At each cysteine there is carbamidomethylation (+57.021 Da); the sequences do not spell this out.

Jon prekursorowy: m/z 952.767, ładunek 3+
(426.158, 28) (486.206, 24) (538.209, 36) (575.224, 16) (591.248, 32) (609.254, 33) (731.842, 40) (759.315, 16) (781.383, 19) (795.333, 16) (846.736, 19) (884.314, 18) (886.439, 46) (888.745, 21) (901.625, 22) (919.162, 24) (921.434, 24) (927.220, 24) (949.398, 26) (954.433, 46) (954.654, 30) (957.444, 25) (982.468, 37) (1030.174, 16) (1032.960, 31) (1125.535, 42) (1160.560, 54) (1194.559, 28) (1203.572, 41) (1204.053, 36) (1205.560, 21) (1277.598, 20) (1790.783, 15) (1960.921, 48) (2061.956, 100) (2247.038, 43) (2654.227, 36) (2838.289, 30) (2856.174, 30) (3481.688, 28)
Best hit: DSTFSAWTGLNDVNSEHTFLWTDGR (0.90)
Share of listed intensity explained: 36%
Bonds covered: 9 of 24
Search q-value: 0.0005
Protein's organism: Homo sapiens
Order taken from the database: D1-S2, T3-F4, G9-L10, N11-D12, N14-R25
Interpreted peaks: 731.842 [y12^2+]; 781.383 [y13^2+]; 1790.783 [y15]; 1960.921 [y17]; 2061.956 [y18]; 1203.572 [y21^2+]; 2654.227 [y23]; 538.209 [b5]; 609.254 [b6]; 795.333 [b7]; 1194.559 [y21-H2O^2+]; 591.248 [b6-H2O]

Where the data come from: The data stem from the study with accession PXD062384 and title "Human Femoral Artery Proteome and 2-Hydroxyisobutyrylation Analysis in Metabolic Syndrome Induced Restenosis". The sample analysed here came from Homo sapiens. enzyme=trypsin. Spectra were acquired on timsTOF Pro. Fragment m/z values are singly charged equivalents where a charge could be assigned, and as recorded otherwise.